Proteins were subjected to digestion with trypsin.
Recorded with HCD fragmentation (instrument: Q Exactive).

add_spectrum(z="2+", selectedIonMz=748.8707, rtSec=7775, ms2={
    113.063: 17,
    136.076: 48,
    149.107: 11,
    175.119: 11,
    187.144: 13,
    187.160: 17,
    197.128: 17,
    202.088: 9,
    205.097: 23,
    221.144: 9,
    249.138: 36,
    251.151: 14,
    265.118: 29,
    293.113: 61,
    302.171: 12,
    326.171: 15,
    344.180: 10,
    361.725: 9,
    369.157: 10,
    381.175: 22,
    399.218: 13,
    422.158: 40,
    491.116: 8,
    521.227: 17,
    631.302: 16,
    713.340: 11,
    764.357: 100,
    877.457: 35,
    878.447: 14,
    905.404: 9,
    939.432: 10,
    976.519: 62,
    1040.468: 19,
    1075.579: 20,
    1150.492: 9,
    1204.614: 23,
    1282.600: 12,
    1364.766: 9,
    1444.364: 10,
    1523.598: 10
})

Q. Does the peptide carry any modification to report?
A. None to report.

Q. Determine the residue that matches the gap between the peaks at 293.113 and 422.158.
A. The peaks are 129.045 apart, matching glutamate (E) with residue mass 129.043.

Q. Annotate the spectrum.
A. 175.119 y1, 764.357 y6, 877.457 y7, 976.519 y8, 1075.579 y9, 1204.614 y10, 293.113 b2, 422.158 b3, 521.227 b4, 265.118 a2, 136.076 Imm-Y

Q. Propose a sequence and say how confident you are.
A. YEEVVIPEAYER (very strong, 99%)